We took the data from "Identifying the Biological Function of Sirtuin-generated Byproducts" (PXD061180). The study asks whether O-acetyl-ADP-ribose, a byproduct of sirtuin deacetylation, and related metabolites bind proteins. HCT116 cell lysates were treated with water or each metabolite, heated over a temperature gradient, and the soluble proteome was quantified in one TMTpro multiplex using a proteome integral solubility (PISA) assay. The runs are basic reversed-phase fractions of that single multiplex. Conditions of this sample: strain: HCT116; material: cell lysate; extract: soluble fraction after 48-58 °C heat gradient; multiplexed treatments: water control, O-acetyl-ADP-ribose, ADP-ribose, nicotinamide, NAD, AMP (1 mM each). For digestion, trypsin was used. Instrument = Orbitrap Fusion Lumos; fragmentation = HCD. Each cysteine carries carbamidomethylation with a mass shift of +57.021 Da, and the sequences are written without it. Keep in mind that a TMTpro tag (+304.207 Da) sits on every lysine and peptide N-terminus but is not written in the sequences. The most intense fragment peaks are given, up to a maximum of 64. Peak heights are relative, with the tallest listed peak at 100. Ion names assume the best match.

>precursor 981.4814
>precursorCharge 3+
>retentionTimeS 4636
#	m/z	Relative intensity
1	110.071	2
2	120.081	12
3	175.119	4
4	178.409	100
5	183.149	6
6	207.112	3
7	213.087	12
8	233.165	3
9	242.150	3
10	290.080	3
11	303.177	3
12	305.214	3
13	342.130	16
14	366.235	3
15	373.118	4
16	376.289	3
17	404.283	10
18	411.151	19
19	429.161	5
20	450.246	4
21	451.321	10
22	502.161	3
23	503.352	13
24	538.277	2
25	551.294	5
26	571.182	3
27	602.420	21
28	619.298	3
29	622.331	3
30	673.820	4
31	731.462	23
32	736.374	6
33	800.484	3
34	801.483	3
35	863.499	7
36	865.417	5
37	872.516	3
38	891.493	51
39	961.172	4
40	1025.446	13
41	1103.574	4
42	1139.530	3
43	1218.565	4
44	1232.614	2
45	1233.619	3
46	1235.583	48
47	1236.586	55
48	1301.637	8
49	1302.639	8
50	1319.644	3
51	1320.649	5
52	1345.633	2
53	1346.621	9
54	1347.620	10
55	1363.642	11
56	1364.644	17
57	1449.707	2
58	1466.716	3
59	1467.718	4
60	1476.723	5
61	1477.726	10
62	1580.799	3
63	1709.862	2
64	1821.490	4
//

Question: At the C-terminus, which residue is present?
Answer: Arginine, written R.

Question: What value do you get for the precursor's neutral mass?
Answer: 2941.422 Da, i.e. (m/z − 1.00728) × 3.

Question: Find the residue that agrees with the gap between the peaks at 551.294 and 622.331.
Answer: The gap comes to 71.037. The residue that fits is alanine (A), residue mass 71.037.

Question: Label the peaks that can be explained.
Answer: 175.119 (y1); 303.177 (y2); 450.246 (y3); 551.294 (y4); 622.331 (y5); 736.374 (y6); 865.417 (y7); 1025.446 (y8); 1235.583 (y10); 1363.642 (y11); 1476.723 (y12); 404.283 (b1); 503.352 (b2); 602.420 (b3); 731.462 (b4); 891.493 (b5); 1103.574 (b7); 1232.614 (b8); 1319.644 (b9); 1466.716 (b10); 1218.565 (y10-NH3); 1345.633 (y11-H2O); 1346.621 (y11-NH3); 1301.637 (b9-H2O); 376.289 (a1); 863.499 (a5); 213.087 (int(PD)); 242.150 (int(IQ)); 290.080 (int(EC)); 342.130 (int(PDE)); 373.118 (int(CPD)); 429.161 (int(PDES)); 502.161 (int(ECPD)); 120.081 (imm F); 305.214 (cleaved tag); 1233.619 (b8 iso1); 1236.586 (y10 iso1); 1302.639 (b9-H2O iso1); 1320.649 (b9 iso1); 1347.620 (y11-NH3 iso1); 1364.644 (y11 iso1); 1467.718 (b10 iso1)

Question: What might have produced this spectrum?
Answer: {"VVVECPDESFIQPICENATFQR": 0.99}

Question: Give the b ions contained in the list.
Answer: b1, b2, b3, b4, b5, b7, b8, b9 and b10.

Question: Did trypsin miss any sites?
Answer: Missed sites: 0.